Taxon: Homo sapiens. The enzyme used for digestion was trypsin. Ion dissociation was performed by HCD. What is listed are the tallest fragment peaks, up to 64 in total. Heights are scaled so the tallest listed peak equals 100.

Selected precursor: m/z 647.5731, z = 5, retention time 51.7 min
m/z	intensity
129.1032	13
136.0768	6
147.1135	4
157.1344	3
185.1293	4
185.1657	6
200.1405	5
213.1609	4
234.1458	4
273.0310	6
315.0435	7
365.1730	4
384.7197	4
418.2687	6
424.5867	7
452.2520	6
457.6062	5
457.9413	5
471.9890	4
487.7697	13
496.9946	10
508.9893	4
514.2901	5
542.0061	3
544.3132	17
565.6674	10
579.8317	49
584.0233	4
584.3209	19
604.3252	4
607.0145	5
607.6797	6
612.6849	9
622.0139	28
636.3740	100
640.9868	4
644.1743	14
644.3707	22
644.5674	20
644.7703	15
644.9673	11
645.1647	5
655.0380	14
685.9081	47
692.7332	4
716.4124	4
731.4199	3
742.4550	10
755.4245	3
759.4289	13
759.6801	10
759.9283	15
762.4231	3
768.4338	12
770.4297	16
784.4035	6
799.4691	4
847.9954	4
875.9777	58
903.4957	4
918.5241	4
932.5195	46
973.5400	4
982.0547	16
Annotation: y1 = 147.1135, y2 = 234.1458, y4 = 418.2687, y9 = 903.4957, y9^2 = 452.2520, y10^2 = 487.7697, y11^2 = 544.3132, y12^2 = 579.8317, y13^2 = 636.3740, y13^3 = 424.5867, y14^2 = 685.9081, y14^3 = 457.6062, y15^2 = 742.4550, y16^2 = 799.4691, y17^2 = 847.9954, y17^3 = 565.6674, b2 = 200.1405, b13^2 = 770.4297, b15^2 = 875.9777, b15^3 = 584.3209, b16^2 = 932.5195, b16^3 = 622.0139, b17^2 = 982.0547, b17^3 = 655.0380, b18^3 = 692.7332, b19^3 = 716.4124, y1-H2O = 129.1032, y19-NH3^2 = 918.5241, b17-NH3^2 = 973.5400, int IA-CO = 157.1344, int IA = 185.1293, int IV-CO = 185.1657, int IV = 213.1609, y14^3 iso1 = 457.9413
Top hit: AKNWVKELQRQASPNIVIALAGNKADLASK [fairly confident]
Modifications: none
Monoisotopic mass: 3232.8044 Da
Explained intensity: 70%
Bond coverage: 13 of 29
Protein's organism: Homo sapiens
Precursor neutral mass: 3232.829 Da
Order not shown by the fragments: A1-K2, N3-S13, G22-D26, L27-A28